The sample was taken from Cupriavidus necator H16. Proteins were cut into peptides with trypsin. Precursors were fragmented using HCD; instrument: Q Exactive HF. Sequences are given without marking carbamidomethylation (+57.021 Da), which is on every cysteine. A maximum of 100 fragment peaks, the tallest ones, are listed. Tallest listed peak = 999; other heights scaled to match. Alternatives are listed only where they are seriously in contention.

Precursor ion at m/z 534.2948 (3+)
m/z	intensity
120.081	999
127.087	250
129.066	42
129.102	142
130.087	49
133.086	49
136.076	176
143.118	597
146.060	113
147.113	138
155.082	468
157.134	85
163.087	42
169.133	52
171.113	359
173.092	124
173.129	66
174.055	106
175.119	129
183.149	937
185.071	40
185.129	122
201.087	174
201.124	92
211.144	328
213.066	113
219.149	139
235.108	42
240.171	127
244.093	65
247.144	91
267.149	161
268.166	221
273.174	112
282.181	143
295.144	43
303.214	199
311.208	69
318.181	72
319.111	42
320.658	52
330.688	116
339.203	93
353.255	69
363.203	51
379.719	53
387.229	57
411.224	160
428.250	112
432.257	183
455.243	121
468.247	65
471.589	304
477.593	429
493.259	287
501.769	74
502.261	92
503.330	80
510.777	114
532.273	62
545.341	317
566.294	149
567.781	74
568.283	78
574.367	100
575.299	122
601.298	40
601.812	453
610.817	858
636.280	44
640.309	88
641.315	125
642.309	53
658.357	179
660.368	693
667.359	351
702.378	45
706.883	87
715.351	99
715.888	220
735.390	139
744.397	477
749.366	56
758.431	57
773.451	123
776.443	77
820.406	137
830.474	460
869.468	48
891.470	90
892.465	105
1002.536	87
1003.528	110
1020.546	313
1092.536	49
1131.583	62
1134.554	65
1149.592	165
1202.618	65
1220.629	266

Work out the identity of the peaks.
y1+: 147.113
y2+: 303.214
y3+: 432.257
y4+: 545.341
y4++: 273.174
y5+: 660.368
y5++: 330.688
y6+: 773.451
y6++: 387.229
y7+: 830.474
y8+: 1020.546
y8++: 510.777
y9+: 1149.592
y9++: 575.299
y10+: 1220.629
y10++: 610.817
y11++: 667.359
y12++: 715.888
y12+++: 477.593
y13++: 744.397
b2+: 171.113
b3+: 268.166
y1-H2O+: 129.102
y1-NH3+: 130.087
y8-H2O+: 1002.536
y8-NH3+: 1003.528
y8-H2O++: 501.769
y8-NH3++: 502.261
y9-H2O+: 1131.583
y9-H2O++: 566.294
y10-H2O+: 1202.618
y10-H2O++: 601.812
y11-H2O++: 658.357
y12-H2O++: 706.883
y13-H2O++: 735.390
a2+: 143.118
a3+: 240.171
internal GP-CO: 127.087
internal GP: 155.082
internal IA-CO: 157.134
internal AE-CO: 173.092
internal PI-CO: 183.149
internal IA: 185.129
internal AE: 201.087
internal PI: 211.144
internal PIA: 282.181
internal GPIA: 339.203
internal PIAE: 411.224
internal PIAEW(kyn): 601.298

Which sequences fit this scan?
LGPIAEW(kyn)GLDLERK
Probability: 0.90